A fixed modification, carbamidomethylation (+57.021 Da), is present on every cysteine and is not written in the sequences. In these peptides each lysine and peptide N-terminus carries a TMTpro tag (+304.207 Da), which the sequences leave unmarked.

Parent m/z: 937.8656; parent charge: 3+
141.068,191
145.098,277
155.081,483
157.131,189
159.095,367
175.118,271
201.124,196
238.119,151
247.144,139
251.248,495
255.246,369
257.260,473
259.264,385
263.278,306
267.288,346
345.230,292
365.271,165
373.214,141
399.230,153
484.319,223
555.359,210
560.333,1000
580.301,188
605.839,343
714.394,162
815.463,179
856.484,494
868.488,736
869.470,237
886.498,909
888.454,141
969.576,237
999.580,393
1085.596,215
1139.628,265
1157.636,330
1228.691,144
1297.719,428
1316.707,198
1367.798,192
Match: SPAPGTALASASVSLLDLTAEAPLVR (0.90)
Calculated mass: 2810.5714 Da | Cleavages seen: 11 of 25 | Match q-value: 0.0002 | From protein: tRNA endonuclease ANKZF1 (Ankzf1, A0A8C2LFF8) | Species: Cricetulus griseus | Order not shown by the fragments: S1-A3, P4-T6, A9-S10, S12-D17, T19-E21, P23-V25
Explained peaks:
155.08  internal PG
175.12  y1+
201.12  internal SL
484.32  y4+
555.36  y5+
560.33  b3+
815.46  b6+
856.48  y8+
868.49  b7-H2O+
886.50  b7+
969.58  y9+
999.58  b8+
1139.63  b10-H2O+
1157.64  b10+
1228.69  b11+
1297.72  b12-H2O+

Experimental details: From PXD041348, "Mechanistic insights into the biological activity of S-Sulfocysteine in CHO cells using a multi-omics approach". In terms of species, the sample is from Cricetulus griseus. Experimental condition: run type: fraction series; strain: CHO-K1 GS; material: cells; extract: tryptic peptides, high pH reversed-phase fraction; fraction: fraction 3. Proteolysis: trypsin. The instrument used was timsTOF Pro.